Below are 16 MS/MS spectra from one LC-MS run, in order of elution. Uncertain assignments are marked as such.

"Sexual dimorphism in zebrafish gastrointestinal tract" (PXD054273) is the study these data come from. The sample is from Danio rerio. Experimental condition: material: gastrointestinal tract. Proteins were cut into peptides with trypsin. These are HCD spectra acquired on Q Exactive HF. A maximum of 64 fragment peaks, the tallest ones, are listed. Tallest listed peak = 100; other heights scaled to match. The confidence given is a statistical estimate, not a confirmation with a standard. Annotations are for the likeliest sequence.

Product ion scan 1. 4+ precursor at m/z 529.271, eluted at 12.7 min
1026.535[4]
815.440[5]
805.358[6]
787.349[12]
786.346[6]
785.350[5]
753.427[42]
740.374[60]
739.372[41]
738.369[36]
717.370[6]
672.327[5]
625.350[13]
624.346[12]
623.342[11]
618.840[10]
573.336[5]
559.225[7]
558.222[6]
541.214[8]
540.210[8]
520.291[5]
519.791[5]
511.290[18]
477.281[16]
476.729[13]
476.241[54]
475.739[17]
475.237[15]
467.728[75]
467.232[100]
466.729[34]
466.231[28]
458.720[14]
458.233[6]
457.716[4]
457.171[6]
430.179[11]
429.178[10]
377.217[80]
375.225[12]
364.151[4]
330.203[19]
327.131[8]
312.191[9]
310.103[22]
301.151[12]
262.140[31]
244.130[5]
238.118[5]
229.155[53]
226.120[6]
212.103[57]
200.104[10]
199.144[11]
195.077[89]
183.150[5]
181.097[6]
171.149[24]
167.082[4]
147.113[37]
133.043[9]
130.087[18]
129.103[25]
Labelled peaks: 129.10 y1-H2O | 130.09 y1-NH3 | 133.04 imm(C(cam)) | 147.11 y1 | 618.84 y12 2+ | 717.37 b7 | 1026.54 y10
Likeliest peptide: QHTPPGVC(cam)PLAGNSVHADKK isolated at M+1 [45%]
Precursor neutral mass: 2113.055 Da (M+1 peak)

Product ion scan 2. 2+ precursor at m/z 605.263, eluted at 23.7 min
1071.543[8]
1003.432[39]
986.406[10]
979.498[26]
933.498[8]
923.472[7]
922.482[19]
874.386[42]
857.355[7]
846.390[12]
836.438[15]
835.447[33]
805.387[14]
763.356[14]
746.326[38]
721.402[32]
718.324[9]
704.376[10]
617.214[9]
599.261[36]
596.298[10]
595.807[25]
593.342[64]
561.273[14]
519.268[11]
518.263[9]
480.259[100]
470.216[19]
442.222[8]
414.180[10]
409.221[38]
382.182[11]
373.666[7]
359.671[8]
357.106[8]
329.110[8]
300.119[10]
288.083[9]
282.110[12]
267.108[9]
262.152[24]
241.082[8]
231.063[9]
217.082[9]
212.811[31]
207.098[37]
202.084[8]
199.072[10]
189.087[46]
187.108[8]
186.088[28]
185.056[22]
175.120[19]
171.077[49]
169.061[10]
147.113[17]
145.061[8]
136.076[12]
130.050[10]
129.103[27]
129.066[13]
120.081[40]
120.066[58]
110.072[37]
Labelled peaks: 110.07 imm(H) | 120.07 y1 | 120.08 imm(F) | 169.06 b2-NH3 | 186.09 b2 | 189.09 y2-H2O | 207.10 y2 | 373.67 b6 2+ | 414.18 internal-FHE | 442.22 a4 | 470.22 b4 | 599.26 b5 | 746.33 b6 | 846.39 a7 | 857.36 b7-NH3 | 874.39 b7 | 986.41 b8-NH3 | 1003.43 b8
Likeliest peptide: GQFHEFQEST [99%]
Calculated monoisotopic mass: 1208.5098 Da
Share of listed intensity explained: 37%
Bonds covered: 7 of 9
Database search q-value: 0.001
Precursor neutral mass: 1208.511 Da

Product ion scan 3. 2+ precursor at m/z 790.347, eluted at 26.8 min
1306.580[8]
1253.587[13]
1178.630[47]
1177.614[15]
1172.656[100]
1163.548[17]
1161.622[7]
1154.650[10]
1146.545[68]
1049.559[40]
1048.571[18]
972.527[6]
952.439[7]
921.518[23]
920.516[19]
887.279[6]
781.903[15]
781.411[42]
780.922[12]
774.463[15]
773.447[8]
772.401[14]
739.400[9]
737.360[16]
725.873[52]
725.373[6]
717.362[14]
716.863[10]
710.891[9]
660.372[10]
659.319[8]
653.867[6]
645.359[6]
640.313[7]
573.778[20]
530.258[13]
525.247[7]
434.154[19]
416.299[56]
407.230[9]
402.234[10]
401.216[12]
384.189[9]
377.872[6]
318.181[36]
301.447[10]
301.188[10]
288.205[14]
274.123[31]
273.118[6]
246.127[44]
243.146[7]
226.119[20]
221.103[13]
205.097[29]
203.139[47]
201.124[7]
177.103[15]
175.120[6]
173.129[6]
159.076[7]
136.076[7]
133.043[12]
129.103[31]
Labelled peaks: 129.10 y1-H2O | 133.04 a1 | 136.08 imm(Y) | 246.13 a2 | 274.12 b2 | 434.15 b3 | 525.25 y9 2+ | 573.78 y10 2+ | 952.44 y8 | 1146.55 y10 | 1306.58 y11
Likeliest peptide: C(cam)IC(cam)PPGYEVQNDK [65%]
Precursor neutral mass: 1578.679 Da

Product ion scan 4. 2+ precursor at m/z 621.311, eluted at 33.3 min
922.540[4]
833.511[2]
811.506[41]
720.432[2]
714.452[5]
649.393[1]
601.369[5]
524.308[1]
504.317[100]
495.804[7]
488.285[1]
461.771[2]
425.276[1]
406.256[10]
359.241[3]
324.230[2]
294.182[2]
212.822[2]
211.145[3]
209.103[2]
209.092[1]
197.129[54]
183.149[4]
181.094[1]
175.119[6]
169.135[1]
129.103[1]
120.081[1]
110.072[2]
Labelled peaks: no assignments
Likeliest peptide: unassigned
Precursor neutral mass: 1240.607 Da

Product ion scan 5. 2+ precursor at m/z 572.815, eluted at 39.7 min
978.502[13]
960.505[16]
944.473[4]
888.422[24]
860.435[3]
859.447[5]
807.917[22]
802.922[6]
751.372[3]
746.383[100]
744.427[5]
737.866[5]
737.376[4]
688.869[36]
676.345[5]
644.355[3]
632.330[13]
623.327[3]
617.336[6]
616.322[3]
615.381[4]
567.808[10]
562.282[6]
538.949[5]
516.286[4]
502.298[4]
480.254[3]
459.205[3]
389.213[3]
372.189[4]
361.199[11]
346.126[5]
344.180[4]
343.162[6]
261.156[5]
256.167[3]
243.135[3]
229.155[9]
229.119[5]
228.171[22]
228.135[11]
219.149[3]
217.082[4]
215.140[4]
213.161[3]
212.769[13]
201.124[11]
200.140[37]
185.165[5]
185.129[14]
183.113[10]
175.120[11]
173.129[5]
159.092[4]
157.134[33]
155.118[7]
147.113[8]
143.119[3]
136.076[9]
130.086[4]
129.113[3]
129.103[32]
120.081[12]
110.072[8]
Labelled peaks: 129.10 y1-H2O | 130.09 y1-NH3 | 147.11 y1 | 157.13 a2 | 185.13 b2 | 261.16 y2 | 372.19 y3-NH3 | 389.21 y3 | 502.30 y4 | 615.38 y5 | 744.43 y6 | 859.45 y7 | 960.51 y8
Likeliest peptide: AITDEILQNK [99%]
Calculated monoisotopic mass: 1143.6136 Da
Share of listed intensity explained: 21%
Bonds covered: 8 of 9
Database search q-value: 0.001
Precursor neutral mass: 1143.615 Da

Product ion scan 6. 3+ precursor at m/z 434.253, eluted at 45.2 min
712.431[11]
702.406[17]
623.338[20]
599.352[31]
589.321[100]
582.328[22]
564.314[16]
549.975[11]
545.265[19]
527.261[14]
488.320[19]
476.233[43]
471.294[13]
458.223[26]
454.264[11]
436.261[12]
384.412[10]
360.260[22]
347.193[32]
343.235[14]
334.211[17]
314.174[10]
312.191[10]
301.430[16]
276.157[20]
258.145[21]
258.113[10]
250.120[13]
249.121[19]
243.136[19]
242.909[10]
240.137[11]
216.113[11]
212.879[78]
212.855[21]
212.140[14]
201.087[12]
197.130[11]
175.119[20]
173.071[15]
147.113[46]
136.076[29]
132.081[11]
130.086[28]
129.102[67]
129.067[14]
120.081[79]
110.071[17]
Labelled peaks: 129.10 y1-H2O | 130.09 y1-NH3 | 147.11 y1 | 201.09 internal-EA | 212.14 b2-H2O | 243.14 internal-LE | 258.15 y2-H2O | 276.16 y2 | 314.17 internal-LEA | 343.24 b3 | 347.19 y3 | 454.26 b4-NH3 | 458.22 y4-H2O | 471.29 b4 | 476.23 y4 | 582.33 b5-NH3 | 589.32 y5 | 599.35 b5 | 702.41 y6 | 712.43 b6
Likeliest peptide: KTLQQILEAEK [99%]
Calculated monoisotopic mass: 1299.7398 Da
Share of listed intensity explained: 50%
Bonds covered: 8 of 10
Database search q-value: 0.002
Precursor neutral mass: 1299.737 Da

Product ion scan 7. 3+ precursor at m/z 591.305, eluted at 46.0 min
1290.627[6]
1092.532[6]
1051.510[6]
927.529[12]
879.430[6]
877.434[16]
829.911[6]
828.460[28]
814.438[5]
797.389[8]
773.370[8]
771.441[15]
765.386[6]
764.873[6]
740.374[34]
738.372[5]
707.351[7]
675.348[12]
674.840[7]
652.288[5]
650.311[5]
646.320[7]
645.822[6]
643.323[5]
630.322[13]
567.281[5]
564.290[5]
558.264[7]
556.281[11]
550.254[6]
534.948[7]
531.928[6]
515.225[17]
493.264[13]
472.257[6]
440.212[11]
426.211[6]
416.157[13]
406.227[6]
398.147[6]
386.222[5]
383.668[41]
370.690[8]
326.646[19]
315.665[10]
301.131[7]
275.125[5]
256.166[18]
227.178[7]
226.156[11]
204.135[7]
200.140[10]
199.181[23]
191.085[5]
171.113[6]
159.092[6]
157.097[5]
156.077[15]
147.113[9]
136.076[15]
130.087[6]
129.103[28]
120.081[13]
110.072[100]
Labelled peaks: 110.07 imm(H) | 156.08 y1 | 199.18 a2 | 227.18 b2 | 275.13 y2-H2O | 406.23 y3 | 564.29 y5 | 650.31 y12-H2O 2+ | 674.84 b13-H2O 2+ | 740.37 b14 2+ | 773.37 y14 2+ | 829.91 y15 2+ | 1051.51 y10
Likeliest peptide: ILLDEHTSADLSALHH [80%]
Precursor neutral mass: 1770.893 Da

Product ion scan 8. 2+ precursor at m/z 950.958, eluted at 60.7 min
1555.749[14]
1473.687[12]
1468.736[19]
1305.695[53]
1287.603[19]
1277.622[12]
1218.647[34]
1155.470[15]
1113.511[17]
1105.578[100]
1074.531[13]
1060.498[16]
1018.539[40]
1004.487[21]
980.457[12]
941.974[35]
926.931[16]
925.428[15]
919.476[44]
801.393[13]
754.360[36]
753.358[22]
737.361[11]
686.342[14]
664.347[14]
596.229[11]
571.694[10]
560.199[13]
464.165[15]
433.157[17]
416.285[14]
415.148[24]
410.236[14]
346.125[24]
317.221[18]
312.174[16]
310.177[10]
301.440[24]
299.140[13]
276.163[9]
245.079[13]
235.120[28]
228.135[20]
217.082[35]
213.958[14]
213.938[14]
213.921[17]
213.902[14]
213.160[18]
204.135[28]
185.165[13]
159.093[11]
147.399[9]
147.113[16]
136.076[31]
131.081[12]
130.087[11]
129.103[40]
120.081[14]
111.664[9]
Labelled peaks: no assignments
Likeliest peptide: no confident match
Precursor neutral mass: 1899.901 Da

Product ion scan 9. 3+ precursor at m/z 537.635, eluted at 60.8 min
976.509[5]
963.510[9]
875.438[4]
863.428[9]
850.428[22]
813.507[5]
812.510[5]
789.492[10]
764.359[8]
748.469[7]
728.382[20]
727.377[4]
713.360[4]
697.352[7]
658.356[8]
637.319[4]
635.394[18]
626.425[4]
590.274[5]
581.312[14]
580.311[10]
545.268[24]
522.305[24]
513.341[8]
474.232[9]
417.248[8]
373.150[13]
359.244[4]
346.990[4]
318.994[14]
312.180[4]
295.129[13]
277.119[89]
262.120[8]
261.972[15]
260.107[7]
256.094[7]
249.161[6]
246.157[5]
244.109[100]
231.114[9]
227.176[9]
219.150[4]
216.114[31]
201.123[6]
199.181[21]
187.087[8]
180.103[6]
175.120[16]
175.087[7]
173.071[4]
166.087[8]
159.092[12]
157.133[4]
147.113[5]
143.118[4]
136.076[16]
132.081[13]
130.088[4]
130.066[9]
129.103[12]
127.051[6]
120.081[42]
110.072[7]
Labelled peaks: 136.08 imm(Y) | 175.12 y1 | 246.16 y2 | 359.24 y3 | 522.31 y4 | 635.39 y5 | 748.47 y6 | 764.36 b6 | 863.43 b7 | 976.51 b8
Likeliest peptide: KYQNTEVLLYLAR [90%]
Calculated monoisotopic mass: 1609.8828 Da
Share of listed intensity explained: 14%
Bonds covered: 7 of 12
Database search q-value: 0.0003
Precursor neutral mass: 1609.883 Da

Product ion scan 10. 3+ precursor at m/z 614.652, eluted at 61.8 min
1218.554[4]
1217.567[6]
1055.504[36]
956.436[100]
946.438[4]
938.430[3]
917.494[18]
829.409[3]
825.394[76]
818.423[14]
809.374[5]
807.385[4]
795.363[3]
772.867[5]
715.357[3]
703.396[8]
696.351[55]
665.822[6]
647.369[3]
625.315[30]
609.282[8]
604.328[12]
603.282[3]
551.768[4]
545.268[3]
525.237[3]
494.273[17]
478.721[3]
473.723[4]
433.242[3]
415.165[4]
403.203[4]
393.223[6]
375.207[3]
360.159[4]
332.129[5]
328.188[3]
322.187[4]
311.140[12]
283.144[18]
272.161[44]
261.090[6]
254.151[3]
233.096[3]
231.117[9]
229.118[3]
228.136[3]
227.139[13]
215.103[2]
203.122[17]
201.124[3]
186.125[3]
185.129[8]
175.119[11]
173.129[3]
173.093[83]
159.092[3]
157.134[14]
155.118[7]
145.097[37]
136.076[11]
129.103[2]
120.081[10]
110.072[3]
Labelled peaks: 110.07 imm(H) | 136.08 imm(Y) | 157.13 a2 | 175.12 y1 | 185.13 b2 | 473.72 y7 2+ | 551.77 y9 2+ | 609.28 y10 2+ | 665.82 y11 2+ | 715.36 y12 2+ | 772.87 y13 2+ | 809.37 y6 | 829.41 y14 2+ | 946.44 y7 | 1217.57 y10
Likeliest peptide: AIIDVIN(deam)GVHYNDIER [90%]
Calculated monoisotopic mass: 1840.9319 Da
Share of listed intensity explained: 12%
Bonds covered: 9 of 15
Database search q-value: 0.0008
Precursor neutral mass: 1840.934 Da

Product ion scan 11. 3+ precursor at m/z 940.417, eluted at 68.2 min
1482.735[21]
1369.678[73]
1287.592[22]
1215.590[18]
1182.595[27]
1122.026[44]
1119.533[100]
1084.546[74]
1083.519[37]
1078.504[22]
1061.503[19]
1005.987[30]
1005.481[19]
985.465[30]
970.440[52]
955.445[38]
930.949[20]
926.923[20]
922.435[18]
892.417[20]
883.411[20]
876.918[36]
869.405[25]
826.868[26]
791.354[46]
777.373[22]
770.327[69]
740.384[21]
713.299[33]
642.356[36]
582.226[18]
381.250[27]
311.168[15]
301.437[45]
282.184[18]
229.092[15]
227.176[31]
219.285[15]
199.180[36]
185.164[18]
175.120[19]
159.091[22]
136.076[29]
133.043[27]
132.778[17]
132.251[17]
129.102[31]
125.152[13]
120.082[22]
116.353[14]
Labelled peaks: 120.08 imm(F) | 129.10 y1-H2O | 133.04 imm(C(cam)) | 159.09 imm(W) | 713.30 y6 | 770.33 y7 | 869.41 y16 2+ | 883.41 y8 | 926.92 y17 2+ | 955.45 y18 2+ | 970.44 y9 | 1078.50 y20 2+ | 1083.52 y10 | 1122.03 y21 2+ | 1182.60 y11
Likeliest peptide: GDGC(cam)WSFVGDQQNGQVLSLGPGC(cam)DHK isolated at M+1 [90%]
Calculated monoisotopic mass: 2817.2235 Da
Share of listed intensity explained: 33%
Bonds covered: 11 of 25
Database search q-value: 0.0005
Precursor neutral mass: 2818.229 Da (M+1 peak)

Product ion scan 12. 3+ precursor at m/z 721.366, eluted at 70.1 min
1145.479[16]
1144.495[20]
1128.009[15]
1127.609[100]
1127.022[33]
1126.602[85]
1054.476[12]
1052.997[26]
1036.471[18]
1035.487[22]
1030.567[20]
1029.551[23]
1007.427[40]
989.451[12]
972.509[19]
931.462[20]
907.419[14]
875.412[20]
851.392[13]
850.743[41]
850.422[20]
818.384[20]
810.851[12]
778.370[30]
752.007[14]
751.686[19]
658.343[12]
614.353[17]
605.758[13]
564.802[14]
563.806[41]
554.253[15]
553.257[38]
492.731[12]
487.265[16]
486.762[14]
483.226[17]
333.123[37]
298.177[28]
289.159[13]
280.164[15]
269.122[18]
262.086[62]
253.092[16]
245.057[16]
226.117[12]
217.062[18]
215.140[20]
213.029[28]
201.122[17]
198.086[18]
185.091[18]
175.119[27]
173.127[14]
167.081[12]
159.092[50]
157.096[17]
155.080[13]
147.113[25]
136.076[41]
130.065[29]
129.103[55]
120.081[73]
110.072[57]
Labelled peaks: 110.07 imm(H) | 159.09 imm(W) | 175.12 y1 | 226.12 internal-APG | 280.16 internal-PSL-H2O | 298.18 internal-PSL | 486.76 y8 2+ | 487.27 y8 2+ M+1 | 553.26 b6 | 563.81 y10 2+ | 658.34 y5-NH3 | 778.37 b8 | 1029.55 y9 | 1035.49 b10 | 1126.60 y10 | 1127.61 y10 M+1
Likeliest peptide: GAGHMVPQWAPGPSLQMLQR isolated at M+1 [90%]
Calculated monoisotopic mass: 2160.0721 Da
Share of listed intensity explained: 35%
Bonds covered: 6 of 19
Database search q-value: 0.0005
Precursor neutral mass: 2161.076 Da (M+1 peak)

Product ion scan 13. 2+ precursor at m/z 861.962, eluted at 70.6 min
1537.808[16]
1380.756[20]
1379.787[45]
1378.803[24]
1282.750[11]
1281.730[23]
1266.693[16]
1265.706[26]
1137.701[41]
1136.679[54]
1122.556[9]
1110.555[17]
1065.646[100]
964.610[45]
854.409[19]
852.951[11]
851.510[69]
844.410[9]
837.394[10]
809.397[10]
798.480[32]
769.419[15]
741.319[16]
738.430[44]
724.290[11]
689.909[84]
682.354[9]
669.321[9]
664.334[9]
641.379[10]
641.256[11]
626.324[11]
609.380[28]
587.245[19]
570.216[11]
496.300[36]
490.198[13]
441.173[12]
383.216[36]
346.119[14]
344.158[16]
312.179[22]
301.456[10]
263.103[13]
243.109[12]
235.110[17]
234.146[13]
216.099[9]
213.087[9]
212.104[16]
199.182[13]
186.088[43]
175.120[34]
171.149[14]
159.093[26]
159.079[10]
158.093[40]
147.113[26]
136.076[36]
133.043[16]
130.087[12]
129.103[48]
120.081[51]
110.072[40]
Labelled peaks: 110.07 imm(H) | 158.09 a2 | 159.08 internal-GT | 175.12 y1 | 186.09 b2 | 216.10 internal-TN | 243.11 b3 | 312.18 y2 | 344.16 b4 | 383.22 y3 | 441.17 b5-NH3 | 496.30 y4 | 570.22 b6-NH3 | 587.25 b6 | 609.38 y5 | 641.26 b7-NH3 | 738.43 y6 | 741.32 b8-H2O | 769.42 y14 2+ | 851.51 y7 | 852.95 p-H2O 2+ | 854.41 b9-H2O | 964.61 y8 | 1065.65 y9 | 1136.68 y10 | 1379.79 y12
Likeliest peptide: (cam)-GAGTNEATIIEILAHR [40%]
Precursor neutral mass: 1721.909 Da

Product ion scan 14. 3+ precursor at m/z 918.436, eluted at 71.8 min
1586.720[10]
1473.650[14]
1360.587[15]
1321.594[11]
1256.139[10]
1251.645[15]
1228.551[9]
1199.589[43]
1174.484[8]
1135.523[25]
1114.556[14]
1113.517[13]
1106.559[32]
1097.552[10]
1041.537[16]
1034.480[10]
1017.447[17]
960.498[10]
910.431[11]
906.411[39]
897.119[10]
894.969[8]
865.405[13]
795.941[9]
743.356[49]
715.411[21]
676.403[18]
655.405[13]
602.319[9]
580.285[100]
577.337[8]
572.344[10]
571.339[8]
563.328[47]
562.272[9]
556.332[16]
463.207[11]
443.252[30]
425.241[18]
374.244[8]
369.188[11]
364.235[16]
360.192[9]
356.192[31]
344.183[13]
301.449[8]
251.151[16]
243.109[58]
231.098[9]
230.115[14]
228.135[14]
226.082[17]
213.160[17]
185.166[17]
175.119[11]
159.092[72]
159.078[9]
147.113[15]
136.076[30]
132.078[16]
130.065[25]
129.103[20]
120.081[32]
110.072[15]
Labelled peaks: 110.07 imm(H) | 120.08 imm(F) | 136.08 imm(Y) | 159.09 imm(W) | 185.17 a2 | 213.16 b2 | 228.14 internal-VQ | 230.12 internal-TQ | 231.10 internal-TE | 243.11 internal-QN | 344.18 internal-TEI | 369.19 y3 | 425.24 b4-H2O | 443.25 b4 | 463.21 internal-PNNH | 556.33 b5 | 580.29 y5 | 655.41 b6 | 743.36 y6 | 906.41 y7 | 1017.45 y8-NH3 | 1034.48 y8 | 1135.52 y9 | 1321.59 y10
Likeliest peptide: LVTEIVQNGDDFTWTQYYPNNHV [99%]
Calculated monoisotopic mass: 2752.2769 Da
Share of listed intensity explained: 51%
Bonds covered: 11 of 22
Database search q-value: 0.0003
Precursor neutral mass: 2752.286 Da

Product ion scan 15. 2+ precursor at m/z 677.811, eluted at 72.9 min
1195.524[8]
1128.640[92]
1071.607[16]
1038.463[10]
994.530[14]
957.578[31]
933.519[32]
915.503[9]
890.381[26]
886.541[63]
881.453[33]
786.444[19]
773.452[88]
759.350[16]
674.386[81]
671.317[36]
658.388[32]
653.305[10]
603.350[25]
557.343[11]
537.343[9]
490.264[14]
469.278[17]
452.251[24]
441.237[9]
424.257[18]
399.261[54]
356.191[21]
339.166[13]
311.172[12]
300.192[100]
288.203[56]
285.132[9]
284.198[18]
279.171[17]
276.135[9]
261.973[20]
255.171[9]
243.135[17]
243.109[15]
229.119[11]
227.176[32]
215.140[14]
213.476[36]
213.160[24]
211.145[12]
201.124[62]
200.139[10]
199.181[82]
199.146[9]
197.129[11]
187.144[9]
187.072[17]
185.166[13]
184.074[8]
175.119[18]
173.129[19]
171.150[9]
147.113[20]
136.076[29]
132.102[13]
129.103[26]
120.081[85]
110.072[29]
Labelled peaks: no assignments
Likeliest peptide: none found
Precursor neutral mass: 1353.607 Da

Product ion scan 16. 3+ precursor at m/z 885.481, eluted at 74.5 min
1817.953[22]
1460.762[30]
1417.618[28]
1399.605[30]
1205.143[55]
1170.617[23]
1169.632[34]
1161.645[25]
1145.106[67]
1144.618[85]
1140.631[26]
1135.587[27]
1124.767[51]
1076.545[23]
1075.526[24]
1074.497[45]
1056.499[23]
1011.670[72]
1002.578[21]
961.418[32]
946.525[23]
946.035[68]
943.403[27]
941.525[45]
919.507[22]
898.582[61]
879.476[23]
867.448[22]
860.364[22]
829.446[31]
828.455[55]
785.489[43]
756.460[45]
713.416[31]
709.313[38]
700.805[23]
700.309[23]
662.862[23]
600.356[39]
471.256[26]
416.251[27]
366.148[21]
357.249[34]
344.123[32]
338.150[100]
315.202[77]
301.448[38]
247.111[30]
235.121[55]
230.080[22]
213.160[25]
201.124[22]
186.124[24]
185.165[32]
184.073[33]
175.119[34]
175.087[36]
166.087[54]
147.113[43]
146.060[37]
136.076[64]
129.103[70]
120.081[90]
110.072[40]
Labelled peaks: 110.07 imm(H) | 120.08 imm(F) | 129.10 y1-H2O | 136.08 imm(Y) | 147.11 y1 | 175.09 b3 2+ | 201.12 y2-NH3 | 230.08 internal-ND | 235.12 b2 | 315.20 y3 | 344.12 internal-NND | 416.25 y4 | 700.31 b12-H2O 2+ | 700.81 b12-NH3 2+ | 709.31 b12 2+ | 785.49 y7 | 860.36 b7 | 879.48 p-H2O 3+ | 898.58 y8 | 943.40 b8-H2O | 961.42 b8 | 1011.67 y9 | 1056.50 b9-H2O | 1074.50 b9 | 1144.62 y20-H2O 2+ | 1145.11 y20-NH3 2+ | 1170.62 b20 2+ | 1399.61 b12-H2O | 1417.62 b12
Likeliest peptide: HPNYNSFTINNDILLIK(cam)LATPAK [70%]
Precursor neutral mass: 2653.421 Da